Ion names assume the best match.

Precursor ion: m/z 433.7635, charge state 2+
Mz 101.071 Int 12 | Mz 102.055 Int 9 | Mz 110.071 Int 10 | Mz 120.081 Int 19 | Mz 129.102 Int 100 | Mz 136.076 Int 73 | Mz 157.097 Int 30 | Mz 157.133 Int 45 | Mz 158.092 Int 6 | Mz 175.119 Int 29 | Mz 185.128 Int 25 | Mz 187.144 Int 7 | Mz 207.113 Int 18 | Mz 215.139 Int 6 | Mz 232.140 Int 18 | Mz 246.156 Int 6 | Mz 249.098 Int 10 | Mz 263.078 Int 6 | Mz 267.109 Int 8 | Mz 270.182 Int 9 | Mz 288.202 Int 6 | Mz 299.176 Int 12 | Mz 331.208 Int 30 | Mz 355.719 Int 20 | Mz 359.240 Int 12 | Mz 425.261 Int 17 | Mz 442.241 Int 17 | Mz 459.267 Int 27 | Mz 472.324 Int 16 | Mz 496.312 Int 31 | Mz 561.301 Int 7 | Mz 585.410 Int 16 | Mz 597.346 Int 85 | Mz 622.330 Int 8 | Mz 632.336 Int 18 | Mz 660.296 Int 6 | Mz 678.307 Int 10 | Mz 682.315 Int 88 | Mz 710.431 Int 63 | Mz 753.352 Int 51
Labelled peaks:
175.12: y_1
288.20: y_2
425.26: y_3
597.35: y_5
299.18: y_5++
710.43: y_6
355.72: y_6++
157.10: b_2
270.18: b_3
158.09: y_1-NH3
129.10: a_2
110.07: imm(H)
Suggested sequence: GVLTAHLR
Confidence: firm, 99%
Mods: none | Molecular formula: C38H67N13O10 | Precursor error: -1.1 ppm
Probable second peptide in the scan: FKADESYQVGR, charge 3, m/z 433.88; its peaks: y_2 232.14, y_3 331.21, y_4 459.27, y_5 622.33, b_6 678.31

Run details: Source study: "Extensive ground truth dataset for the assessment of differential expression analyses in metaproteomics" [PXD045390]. FASP (pure cultures, matrix 1) or S-Trap (matrices 2, 3) lysis and tryptic digestion, C18 desalting; peptides mixed at defined ratios; 1 µg on 75 cm C18 nanoLC, 140 min gradient, Orbitrap Exploris 480 DDA top15. Enzyme: trypsin. These are HCD spectra acquired on Orbitrap Exploris 480.